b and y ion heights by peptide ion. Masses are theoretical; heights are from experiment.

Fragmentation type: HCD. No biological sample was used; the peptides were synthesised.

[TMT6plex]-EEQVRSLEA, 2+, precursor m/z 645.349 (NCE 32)
[219.098:3.0] = y2+
[359.213:16.0] = b1+
[436.245:31.0] = b5++
[479.761:13.0] = b6++
[488.255:17.0] = b2+
[536.303:14.0] = b7++
[575.315:4.0] = y5+
[600.825:100.0] = b8++
[616.314:19.0] = b3+
[674.383:6.0] = y6+
[715.382:13.0] = b4+
[802.442:13.0] = y7+
[931.484:14.0] = y8+

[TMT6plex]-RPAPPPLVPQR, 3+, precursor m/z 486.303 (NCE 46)
[175.119:48.0] = y1+
[193.639:18.0] = b1++
[200.619:2.0] = y3++
[242.166:10.0] = b2++
[277.684:33.0] = b3++
[303.178:4.0] = y2+
[326.211:85.0] = b4++
[355.221:4.0] = y6++
[374.737:100.0] = b5++
[386.271:12.0] = b1+
[400.230:46.0] = y3+
[403.748:5.0] = y7++
[423.263:44.0] = b6++
[452.274:1.0] = y8++
[479.805:15.0] = b7++
[483.324:7.0] = b2+
[499.299:15.0] = y4+
[529.340:2.0] = b8++
[554.361:11.0] = b3+
[612.383:14.0] = y5+
[651.414:2.0] = b4+
[709.436:46.0] = y6+
[806.488:21.0] = y7+
[903.541:6.0] = y8+
[958.604:4.0] = b7+
[1071.631:4.0] = y10+

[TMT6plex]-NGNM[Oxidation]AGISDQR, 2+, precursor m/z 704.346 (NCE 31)
[175.119:8.0] = y1+
[303.178:100.0] = y2+
[344.213:4.0] = b1+
[401.235:2.0] = b2+
[505.237:1.0] = y4+
[515.278:2.0] = b3+
[662.313:2.0] = b4+
[675.342:2.0] = y6+
[733.350:4.0] = b5+
[746.379:4.0] = y7+
[790.372:1.0] = b6+
[903.456:5.0] = b7+
[990.488:2.0] = b8+
[1064.479:2.0] = y10+
[1105.515:42.0] = b9+

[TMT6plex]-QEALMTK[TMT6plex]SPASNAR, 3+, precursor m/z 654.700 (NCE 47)
[175.119:100.0] = y1+
[246.156:21.0] = y2+
[358.229:67.0] = b1+
[360.199:8.0] = y3+
[447.231:11.0] = y4+
[487.271:90.0] = b2+
[518.268:6.0] = y5+
[530.309:19.0] = y8++
[558.308:91.0] = b3+
[615.321:40.0] = y6+
[630.873:9.0] = b7++
[646.353:5.0] = y10++
[671.393:57.0] = b4+
[674.389:6.0] = b8++
[702.353:20.0] = y7+
[802.433:18.0] = b5+
[903.481:14.0] = b6+
[1059.611:3.0] = y8+
[1160.658:4.0] = y9+
[1291.699:3.0] = y10+

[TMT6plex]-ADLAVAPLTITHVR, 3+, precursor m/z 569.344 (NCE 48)
[175.119:15.0] = y1+
[274.187:6.0] = y2+
[301.207:8.0] = b1+
[313.193:1.0] = y5++
[411.246:6.0] = y3+
[416.234:75.0] = b2+
[512.294:12.0] = y4+
[529.318:66.0] = b3+
[600.355:100.0] = b4+
[625.378:9.0] = y5+
[699.424:24.0] = b5+
[726.426:21.0] = y6+
[770.461:9.0] = b6+
[839.510:10.0] = y7+
[936.562:11.0] = y8+

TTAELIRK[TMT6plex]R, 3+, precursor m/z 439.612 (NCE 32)
[175.119:14.0] = y1+
[203.103:8.0] = b2+
[401.285:5.0] = y4++
[457.827:13.0] = y5++
[522.348:23.0] = y6++
[557.867:100.0] = y7++
[571.858:4.0] = b8++
[608.390:34.0] = y8++

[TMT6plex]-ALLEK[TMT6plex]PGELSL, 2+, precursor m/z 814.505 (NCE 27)
[301.207:37.0] = b1+
[414.291:35.0] = b2+
[507.342:55.0] = b5++
[527.375:36.0] = b3+
[584.379:9.0] = b7++
[615.335:50.0] = y6+
[648.900:99.0] = b8++
[656.418:38.0] = b4+
[705.442:100.0] = b9++
[748.958:99.0] = b10++
[972.593:22.0] = y7+
[1013.676:44.0] = b5+
[1101.635:24.0] = y8+
[1214.719:15.0] = y9+
[1327.803:13.0] = y10+

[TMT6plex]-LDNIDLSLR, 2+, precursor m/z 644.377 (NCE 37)
[175.119:60.0] = y1+
[288.203:6.0] = y2+
[343.254:15.0] = b1+
[375.235:6.0] = y3+
[458.281:36.0] = b2+
[488.319:100.0] = y4+
[572.324:28.0] = b3+
[603.346:6.0] = y5+
[685.408:16.0] = b4+
[716.430:4.0] = y6+
[800.435:88.0] = b5+
[830.473:31.0] = y7+
[913.519:13.0] = b6+
[945.500:15.0] = y8+
[1000.551:16.0] = b7+